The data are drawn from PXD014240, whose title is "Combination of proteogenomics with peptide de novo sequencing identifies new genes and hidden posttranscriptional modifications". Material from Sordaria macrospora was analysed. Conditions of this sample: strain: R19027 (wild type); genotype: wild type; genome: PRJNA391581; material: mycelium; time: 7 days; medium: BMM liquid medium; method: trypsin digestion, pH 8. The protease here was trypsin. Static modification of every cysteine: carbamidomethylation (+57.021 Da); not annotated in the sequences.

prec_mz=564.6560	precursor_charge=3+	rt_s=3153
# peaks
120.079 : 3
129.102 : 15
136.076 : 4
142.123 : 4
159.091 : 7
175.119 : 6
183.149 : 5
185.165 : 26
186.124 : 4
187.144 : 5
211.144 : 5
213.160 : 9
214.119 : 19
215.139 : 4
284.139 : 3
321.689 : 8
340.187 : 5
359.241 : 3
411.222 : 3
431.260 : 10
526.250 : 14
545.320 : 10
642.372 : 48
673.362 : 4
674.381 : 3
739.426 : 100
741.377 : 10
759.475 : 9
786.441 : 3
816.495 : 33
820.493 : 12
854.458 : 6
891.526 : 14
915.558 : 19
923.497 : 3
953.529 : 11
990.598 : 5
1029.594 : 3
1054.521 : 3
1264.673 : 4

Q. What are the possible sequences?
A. VLSKPLEADPPWIAR
Probability correct: 99%

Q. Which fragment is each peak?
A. [(159.091, "immonium W"), (175.119, "y_1"), (183.149, "int. PL-CO"), (185.165, "a_2"), (211.144, "int. PL"), (213.160, "b_2"), (284.139, "int. PW"), (321.689, "y_5^2+"), (340.187, "int. PLE"), (359.241, "y_3"), (411.222, "int. PLEA"), (526.250, "int. PLEAD"), (545.320, "y_4"), (642.372, "y_5"), (739.426, "y_6"), (820.493, "b_8-H2O"), (854.458, "y_7"), (953.529, "b_9"), (1264.673, "y_11")]